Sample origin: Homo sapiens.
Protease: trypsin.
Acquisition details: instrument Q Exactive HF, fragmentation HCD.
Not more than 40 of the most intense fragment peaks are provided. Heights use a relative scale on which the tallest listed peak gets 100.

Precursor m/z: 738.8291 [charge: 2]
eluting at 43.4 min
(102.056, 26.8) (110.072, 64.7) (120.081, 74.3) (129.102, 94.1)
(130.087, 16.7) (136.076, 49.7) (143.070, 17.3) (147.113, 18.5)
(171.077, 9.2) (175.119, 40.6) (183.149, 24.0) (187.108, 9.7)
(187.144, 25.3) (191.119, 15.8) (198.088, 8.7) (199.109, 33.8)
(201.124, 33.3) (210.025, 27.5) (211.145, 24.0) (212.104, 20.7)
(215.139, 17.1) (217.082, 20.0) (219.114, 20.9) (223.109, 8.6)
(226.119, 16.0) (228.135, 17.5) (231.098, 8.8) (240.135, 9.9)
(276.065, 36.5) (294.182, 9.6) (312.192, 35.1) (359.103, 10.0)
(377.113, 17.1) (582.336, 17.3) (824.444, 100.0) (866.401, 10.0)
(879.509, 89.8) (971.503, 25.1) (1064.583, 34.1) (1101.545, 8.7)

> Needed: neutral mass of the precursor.
1475.644 Da; that is (m/z − 1.00728) times 2.

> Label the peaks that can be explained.
y1+ +R = 175.119, y6+ = 824.444, y7+ +F = 971.503, b2+ +C[Carbamidomethyl]D = 276.065, b3+ +T = 377.113, b3-H2O+ = 359.103, immonium E = 102.056, immonium F = 120.081, immonium Y = 136.076

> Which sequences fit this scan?
C[Carbamidomethyl]DTEFPNFKYR
Probability: 99%
Another precursor seems to contribute: TPIVGQPSIPGGPVR (2+, m/z 737.92): b2+ = 199.109, b3+ = 312.192, y6+ = 582.336, y9+ = 879.509, y11+ = 1064.583